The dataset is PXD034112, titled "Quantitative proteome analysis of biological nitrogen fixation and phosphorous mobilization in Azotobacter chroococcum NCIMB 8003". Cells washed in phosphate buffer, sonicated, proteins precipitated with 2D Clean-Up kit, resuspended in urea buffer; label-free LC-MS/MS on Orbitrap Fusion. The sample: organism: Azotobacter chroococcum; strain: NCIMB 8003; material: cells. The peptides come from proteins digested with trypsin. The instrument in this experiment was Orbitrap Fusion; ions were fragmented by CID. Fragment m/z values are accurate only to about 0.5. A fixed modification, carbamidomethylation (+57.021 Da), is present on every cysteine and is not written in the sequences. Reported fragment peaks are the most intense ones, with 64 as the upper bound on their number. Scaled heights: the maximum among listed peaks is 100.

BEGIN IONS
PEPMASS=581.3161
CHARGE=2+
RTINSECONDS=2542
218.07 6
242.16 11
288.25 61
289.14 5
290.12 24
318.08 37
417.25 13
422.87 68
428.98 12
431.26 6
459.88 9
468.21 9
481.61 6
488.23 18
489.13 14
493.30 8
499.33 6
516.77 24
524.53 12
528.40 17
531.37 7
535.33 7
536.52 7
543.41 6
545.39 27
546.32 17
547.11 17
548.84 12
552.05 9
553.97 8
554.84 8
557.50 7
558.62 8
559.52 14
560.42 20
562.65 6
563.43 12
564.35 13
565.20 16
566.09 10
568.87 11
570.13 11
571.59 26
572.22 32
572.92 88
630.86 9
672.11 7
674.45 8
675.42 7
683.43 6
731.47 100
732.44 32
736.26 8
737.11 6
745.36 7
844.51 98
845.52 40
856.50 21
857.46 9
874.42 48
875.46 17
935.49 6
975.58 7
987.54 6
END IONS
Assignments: 288.25 (y2); 290.12 (a2); 318.08 (b2); 417.25 (y3); 422.87 (y7++); 431.26 (b3); 488.23 (b4); 545.39 (y4); 572.22 (precursor-H2O++); 674.45 (y5); 731.47 (y6); 732.44 (y6 iso1); 745.36 (b6); 844.51 (y7); 845.52 (y7 iso1); 856.50 (b7-H2O); 857.46 (b7-H2O iso1); 874.42 (b7); 875.46 (b7 iso1); 975.58 (y8); 987.54 (b8)
Possible identities:
#1 WMIGEKEIR: 0.99
Chemical formula: C52H84N14O14S
Calculated monoisotopic mass: 1160.6012 Da
Bonds covered: 8 of 8
Precursor neutral mass: 1160.618 Da